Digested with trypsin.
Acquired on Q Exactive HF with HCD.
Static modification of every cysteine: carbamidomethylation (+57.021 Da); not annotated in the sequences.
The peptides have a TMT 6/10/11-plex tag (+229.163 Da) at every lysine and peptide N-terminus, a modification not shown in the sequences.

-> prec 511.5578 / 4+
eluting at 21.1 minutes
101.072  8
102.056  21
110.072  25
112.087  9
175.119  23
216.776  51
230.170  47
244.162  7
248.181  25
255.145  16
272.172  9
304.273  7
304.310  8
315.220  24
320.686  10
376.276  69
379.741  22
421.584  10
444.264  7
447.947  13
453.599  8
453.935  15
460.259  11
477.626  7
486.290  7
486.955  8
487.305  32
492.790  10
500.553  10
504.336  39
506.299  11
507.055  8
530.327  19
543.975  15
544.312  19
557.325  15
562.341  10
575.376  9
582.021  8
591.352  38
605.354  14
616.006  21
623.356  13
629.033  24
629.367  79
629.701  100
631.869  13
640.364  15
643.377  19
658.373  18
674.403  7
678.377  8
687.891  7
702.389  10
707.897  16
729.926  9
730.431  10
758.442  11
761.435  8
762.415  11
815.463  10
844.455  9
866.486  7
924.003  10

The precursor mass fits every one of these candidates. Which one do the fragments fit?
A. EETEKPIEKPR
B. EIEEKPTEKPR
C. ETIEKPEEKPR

Option C. Matching b and y ions: 8 for A, 8 for B and 14 for C.

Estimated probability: 99%
Ions assigned: 102.06 -> immonium E; 112.09 -> immonium R-NH3; 175.12 -> y1; 230.17 -> whole tag; 255.15 -> y2-NH3; 272.17 -> y2; 315.22 -> y3++; 379.74 -> y4++; 444.26 -> y5++; 447.95 -> y7+++; 460.26 -> b2; 492.79 -> y6++; 507.06 -> prec-H2O++++; 530.33 -> b5++; 562.34 -> y10+++; 591.35 -> b9+++; 643.38 -> b7++; 702.39 -> b4; 707.90 -> b8++